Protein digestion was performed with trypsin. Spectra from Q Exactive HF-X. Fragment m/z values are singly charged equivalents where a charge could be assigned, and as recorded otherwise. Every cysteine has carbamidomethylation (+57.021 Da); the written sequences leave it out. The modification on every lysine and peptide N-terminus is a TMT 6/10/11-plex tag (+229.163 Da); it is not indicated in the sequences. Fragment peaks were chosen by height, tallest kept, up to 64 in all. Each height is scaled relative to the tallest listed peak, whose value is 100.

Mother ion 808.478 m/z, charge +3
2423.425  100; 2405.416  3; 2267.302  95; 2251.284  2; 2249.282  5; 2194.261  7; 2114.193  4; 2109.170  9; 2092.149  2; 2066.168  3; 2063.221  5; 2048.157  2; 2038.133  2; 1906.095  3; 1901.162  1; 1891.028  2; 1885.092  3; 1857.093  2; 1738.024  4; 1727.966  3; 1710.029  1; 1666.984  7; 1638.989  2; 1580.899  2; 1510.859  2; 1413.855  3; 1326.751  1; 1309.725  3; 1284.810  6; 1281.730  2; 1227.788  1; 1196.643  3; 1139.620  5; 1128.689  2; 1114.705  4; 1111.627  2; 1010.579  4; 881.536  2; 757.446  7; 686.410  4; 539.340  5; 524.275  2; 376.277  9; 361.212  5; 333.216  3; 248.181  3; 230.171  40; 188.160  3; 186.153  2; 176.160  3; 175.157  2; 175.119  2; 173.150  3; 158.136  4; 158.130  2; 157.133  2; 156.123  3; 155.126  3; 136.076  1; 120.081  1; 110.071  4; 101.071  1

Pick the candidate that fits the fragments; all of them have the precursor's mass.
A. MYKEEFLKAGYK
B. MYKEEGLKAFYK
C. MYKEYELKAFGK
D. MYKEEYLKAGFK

MYKEEGLKAFYK, candidate B.

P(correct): 99%
Identified fragments:
mz,ion
376.277,y1
539.340,y2
686.410,y3
757.446,y4
1114.705,y5
1227.788,y6
1284.810,y7
1413.855,y8
2063.221,y11
361.212,b1
524.275,b2
881.536,b3
1010.579,b4
1139.620,b5
1196.643,b6
1309.725,b7
1666.984,b8
1738.024,b9
1885.092,b10
2048.157,b11
333.216,a1
1111.627,a5
1281.730,a7
1638.989,a8
1710.029,a9
1857.093,a10
2423.425,parent
120.081,imm(F)
136.076,imm(Y)
230.171,tag ion